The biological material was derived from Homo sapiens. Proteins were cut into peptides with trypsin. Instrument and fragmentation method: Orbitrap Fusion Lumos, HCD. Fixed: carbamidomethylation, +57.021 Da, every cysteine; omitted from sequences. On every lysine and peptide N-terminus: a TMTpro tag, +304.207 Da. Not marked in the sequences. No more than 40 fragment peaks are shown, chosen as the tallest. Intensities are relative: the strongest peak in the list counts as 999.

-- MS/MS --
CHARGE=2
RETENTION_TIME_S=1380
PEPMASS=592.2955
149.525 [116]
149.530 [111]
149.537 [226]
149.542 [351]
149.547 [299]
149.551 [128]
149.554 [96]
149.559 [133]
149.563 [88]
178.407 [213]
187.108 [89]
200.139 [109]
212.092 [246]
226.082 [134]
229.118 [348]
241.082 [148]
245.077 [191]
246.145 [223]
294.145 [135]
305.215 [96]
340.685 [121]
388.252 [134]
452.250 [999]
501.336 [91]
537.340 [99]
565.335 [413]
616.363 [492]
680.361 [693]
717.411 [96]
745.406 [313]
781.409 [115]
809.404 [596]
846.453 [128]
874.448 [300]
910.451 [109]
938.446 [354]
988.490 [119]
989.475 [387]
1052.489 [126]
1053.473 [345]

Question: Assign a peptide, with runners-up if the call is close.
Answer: M[Oxidation]LDEENI
Confidence in the match: near certain, 99%

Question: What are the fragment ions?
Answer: [(229.118, "y2-NH3"), (245.077, "internal-DE"), (246.145, "y2"), (305.215, "whole tag"), (452.250, "b1"), (501.336, "b2-CH4SO"), (537.340, "a2"), (565.335, "b2"), (616.363, "b3-CH4SO"), (680.361, "b3"), (745.406, "b4-CH4SO"), (781.409, "a4"), (809.404, "b4"), (874.448, "b5-CH4SO"), (910.451, "a5"), (938.446, "b5"), (988.490, "b6-CH4SO"), (1052.489, "b6")]

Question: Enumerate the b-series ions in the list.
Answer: b1, b2, b3, b4, b5 and b6.

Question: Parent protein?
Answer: Tumor necrosis factor alpha-induced protein 8 (TNFAIP8, O95379), residues 192 to 198.

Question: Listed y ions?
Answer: y2.